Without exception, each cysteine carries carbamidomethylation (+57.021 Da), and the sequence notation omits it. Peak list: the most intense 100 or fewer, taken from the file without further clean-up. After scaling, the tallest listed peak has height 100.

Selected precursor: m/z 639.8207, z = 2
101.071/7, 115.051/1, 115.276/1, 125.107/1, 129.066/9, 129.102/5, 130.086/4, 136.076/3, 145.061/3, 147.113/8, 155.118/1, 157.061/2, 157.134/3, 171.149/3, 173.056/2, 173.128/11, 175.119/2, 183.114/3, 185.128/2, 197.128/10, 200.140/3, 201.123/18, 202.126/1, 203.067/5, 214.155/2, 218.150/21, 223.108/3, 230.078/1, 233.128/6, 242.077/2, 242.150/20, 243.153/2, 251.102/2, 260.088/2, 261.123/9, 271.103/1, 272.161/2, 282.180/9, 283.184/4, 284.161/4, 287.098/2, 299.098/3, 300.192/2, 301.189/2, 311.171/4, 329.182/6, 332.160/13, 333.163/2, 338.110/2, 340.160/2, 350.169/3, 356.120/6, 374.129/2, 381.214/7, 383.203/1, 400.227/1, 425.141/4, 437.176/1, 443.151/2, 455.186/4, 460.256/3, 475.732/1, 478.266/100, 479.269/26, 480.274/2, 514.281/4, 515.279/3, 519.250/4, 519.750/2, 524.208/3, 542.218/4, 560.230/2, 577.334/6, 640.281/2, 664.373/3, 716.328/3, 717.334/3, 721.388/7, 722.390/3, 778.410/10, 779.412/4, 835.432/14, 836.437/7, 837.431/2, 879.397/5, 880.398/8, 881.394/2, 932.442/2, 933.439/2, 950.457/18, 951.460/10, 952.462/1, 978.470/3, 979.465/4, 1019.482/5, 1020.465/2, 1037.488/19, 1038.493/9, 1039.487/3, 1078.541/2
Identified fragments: 478.266 (y4) | 479.269 (y4 iso1) | 218.150 (y2) | 242.150 (b3) | 1037.488 (y11) | 950.457 (y10) | 201.123 (y2-17) | 835.432 (y9) | 332.160 (internal PYA) | 951.460 (y10 iso1) | 197.128 (internal VP) | 778.410 (y8) | 1038.493 (y11 iso1) | 261.123 (internal PY) | 129.066 (b2) | 147.113 (y1) | 721.388 (y7) | 101.071 (a2) | 381.214 (y3) | 836.437 (y9 iso1) | 233.128 (internal PY-28) | 329.182 (b4) | 577.334 (y5) | 1019.482 (y11-18) | 129.102 (y1-18) | 203.067 (internal SN[+0.9840]) | 130.086 (y1-17) | 519.250 (y11^2) | 779.412 (y8 iso1) | 311.171 (b4-18) | 284.161 (internal SVP) | 460.256 (y4-18) | 200.140 (y2-18) | 136.076 (immonium Y) | 664.373 (y6) | 145.061 (internal GS) | 157.134 (internal AL-28) | 722.390 (y7 iso1) | 287.098 (internal N[+0.9840]GGG) | 333.163 (internal PYA iso1) | 173.056 (internal N[+0.9840]G) | 480.274 (y4 iso2) | 272.161 (internal ALS) | 1020.465 (y11-17) | 185.128 (internal AL) | 214.155 (a3) | 260.088 (internal SN[+0.9840]G) | 932.442 (y10-18) | 243.153 (b3 iso1) | 519.750 (y11^2 iso1) | 301.189 (a4) | 933.439 (y10-18 iso1) | 242.077 (internal SN[+0.9840]G-18) | 202.126 (y2-17 iso1) | 115.051 (internal GG) | 475.732 (y10^2) | 952.462 (y10 iso2) | 230.078 (internal N[+0.9840]GG)
Candidate: GALSN[+0.9840]GGGSVPYAK, 0.99
Modified residues: deamidation on N5; Theoretical neutral mass: 1277.6252 Da; Explained intensity: 78%; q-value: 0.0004; From protein: Flagellar associated protein (CHLRE_14g614850v5, A0A2K3CXH6); Residues: 1626-1639; Protein's organism: Chlamydomonas reinhardtii; Residues the ladder does not order: G1-A2

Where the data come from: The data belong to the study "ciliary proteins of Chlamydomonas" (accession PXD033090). The sample was obtained from Chlamydomonas reinhardtii. Digestion protease: trypsin. For these measurements the instrument was Q Exactive HF and fragmentation was done by HCD.